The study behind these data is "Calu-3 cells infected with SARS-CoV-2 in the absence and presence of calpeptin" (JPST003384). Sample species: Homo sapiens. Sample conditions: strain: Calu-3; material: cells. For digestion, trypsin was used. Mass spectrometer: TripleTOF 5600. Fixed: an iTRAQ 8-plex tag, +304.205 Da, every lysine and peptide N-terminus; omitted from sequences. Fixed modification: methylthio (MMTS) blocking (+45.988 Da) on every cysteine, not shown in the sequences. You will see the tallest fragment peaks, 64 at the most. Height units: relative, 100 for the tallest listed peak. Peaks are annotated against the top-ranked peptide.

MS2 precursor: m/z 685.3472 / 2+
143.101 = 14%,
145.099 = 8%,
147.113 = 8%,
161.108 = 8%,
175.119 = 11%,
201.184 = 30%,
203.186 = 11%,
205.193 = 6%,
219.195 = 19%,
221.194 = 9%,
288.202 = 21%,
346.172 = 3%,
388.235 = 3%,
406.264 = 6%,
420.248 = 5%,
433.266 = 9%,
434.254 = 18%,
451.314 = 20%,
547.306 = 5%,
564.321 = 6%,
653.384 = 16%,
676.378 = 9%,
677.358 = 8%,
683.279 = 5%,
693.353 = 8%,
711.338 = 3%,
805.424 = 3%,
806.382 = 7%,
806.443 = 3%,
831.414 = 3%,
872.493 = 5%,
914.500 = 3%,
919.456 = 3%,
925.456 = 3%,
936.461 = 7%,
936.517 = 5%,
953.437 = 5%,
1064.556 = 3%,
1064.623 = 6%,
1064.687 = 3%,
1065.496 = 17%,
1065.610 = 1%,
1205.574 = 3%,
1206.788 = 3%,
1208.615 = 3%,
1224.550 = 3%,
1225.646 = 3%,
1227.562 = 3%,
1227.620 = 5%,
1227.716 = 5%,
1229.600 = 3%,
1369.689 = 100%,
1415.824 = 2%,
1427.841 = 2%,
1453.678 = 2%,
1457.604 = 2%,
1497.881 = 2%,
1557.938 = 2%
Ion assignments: {"175.119": "y1", "288.202": "y2", "564.321": "y4", "693.353": "y5", "936.461": "y8", "434.254": "b1", "806.382": "b5", "953.437": "b6", "406.264": "a1", "925.456": "a6", "1369.689": "prec"}
Ranked matches: {"EAGDEFELR": 0.99}
Molecular formula: C52[13C]7H92N15[15N]O21; Bonds covered: 6 of 8; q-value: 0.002; Protein match: Bcl-2-like protein 1 (BCL2L1, Q07817); Taxon: Homo sapiens; Neutral mass: 1368.680 Da; Residues whose order the peaks leave open: A2-D4